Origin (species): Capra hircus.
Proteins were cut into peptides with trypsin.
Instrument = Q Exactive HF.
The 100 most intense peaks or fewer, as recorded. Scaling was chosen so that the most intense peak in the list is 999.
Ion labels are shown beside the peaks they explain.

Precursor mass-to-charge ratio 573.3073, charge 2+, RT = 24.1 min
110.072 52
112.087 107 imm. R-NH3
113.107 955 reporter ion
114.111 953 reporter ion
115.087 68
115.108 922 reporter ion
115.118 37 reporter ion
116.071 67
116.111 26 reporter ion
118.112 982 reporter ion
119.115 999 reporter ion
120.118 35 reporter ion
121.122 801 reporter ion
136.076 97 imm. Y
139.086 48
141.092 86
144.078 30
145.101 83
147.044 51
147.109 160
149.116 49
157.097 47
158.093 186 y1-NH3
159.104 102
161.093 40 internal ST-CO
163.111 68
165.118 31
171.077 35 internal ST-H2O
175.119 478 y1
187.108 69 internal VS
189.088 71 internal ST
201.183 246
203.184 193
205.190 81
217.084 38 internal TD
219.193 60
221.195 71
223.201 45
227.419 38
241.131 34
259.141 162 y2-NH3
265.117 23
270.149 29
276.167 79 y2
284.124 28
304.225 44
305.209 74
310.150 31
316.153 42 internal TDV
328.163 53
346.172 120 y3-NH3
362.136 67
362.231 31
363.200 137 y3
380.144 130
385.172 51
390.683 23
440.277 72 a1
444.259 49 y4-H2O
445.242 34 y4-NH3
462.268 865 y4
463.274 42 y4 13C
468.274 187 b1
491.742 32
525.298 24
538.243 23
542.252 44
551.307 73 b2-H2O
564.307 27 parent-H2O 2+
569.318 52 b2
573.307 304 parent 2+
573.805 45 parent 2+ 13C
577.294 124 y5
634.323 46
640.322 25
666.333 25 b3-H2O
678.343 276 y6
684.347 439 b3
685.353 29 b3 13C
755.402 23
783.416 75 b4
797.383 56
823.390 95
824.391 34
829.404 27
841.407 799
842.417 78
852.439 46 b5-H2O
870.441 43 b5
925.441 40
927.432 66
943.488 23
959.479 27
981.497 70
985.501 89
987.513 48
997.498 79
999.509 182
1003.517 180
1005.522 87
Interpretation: (itraq8)-YTDVSTR [confident]
Mods: an iTRAQ 8-plex tag on the N-terminus
Formula: C42[13C]7H80N13[15N]O17
Share of listed intensity explained: 69%
Cleavages seen: 6 of 6
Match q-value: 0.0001
Neutral mass: 1144.600 Da
Residues the ladder does not order: none